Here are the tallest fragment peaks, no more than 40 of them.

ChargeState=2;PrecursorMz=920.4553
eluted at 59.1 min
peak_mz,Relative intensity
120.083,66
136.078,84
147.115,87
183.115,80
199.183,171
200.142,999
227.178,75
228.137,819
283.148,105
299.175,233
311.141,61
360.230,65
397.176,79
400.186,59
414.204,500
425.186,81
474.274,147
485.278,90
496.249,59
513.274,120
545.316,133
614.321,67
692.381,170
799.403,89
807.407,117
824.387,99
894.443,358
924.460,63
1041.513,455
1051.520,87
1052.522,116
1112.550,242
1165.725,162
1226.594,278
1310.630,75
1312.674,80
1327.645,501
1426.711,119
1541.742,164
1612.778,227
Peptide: NIADVTNAFSDFANNVK
Confidence in the match: 0.99
Chemical formula: C80H122N22O28
Error: +8.8 ppm
Share of listed intensity explained: 82%
Bond coverage: 14 of 16
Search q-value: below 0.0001
From protein: UDP-N-acetylmuramate--L-alanine ligase (murC, A0AB35FX67)
Protein's organism: Leuconostoc gelidum
Fragment matches:
ion	m/z
a2	200.142
b2	228.137
y12	1327.645
b4	414.204
y9	1041.513
y8	894.443
y11	1226.594
y10	1112.550
b3	299.175
y15	1612.778
y6	692.381
y14	1541.742
y4	474.274
y5	545.316
b5	513.274
y13	1426.711
y7	807.407
a5	485.278
b8	799.403
y1	147.115
b4-17	397.176
b6	614.321
immonium F	120.083
y3	360.230
b5-17	496.249

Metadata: Experimental condition: material: bacterial cells; medium: meat simulation medium; time: exponential growth phase. Proteins were cut into peptides with trypsin. Spectra from Q Exactive HF-X, fragmentation method HCD.